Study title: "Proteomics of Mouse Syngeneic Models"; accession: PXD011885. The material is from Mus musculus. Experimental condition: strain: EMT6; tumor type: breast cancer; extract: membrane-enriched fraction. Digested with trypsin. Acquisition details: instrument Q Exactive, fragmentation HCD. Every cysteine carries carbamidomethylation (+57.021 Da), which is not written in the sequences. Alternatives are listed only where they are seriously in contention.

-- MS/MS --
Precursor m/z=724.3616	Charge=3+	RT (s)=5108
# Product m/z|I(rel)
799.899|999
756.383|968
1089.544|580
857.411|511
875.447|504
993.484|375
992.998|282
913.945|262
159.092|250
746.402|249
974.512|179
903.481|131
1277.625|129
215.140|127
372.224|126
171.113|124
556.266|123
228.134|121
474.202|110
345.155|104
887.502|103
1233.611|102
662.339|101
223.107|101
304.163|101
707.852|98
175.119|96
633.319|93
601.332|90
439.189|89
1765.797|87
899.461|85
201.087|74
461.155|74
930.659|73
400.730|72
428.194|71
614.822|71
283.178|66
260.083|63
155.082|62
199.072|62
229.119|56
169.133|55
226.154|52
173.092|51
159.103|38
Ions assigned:
175.119	y1 +R
400.730	y6^2
614.822	y10^2
707.852	y12^2 +GE
756.383	y13^2 +P
799.899	y14^2 +S
857.411	y15^2 +D
913.945	y16^2 +L
992.998	y18^2 +GT
345.155	b3 +WGT
155.082	internal PG
171.113	internal AV
173.092	internal EA-CO
201.087	internal EA
215.140	internal TL
229.119	internal LD
159.092	imm W
Likeliest peptide: WGTLDSPGEAVEEPRPQFR 0.90
Calculated mass: 2170.0443 Da
Share of listed intensity explained: 50%
Bonds covered: 9 of 18
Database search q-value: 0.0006
Species: Mus musculus
Order taken from the database: G2-T3, G8-E9, A10-E13, P14-F18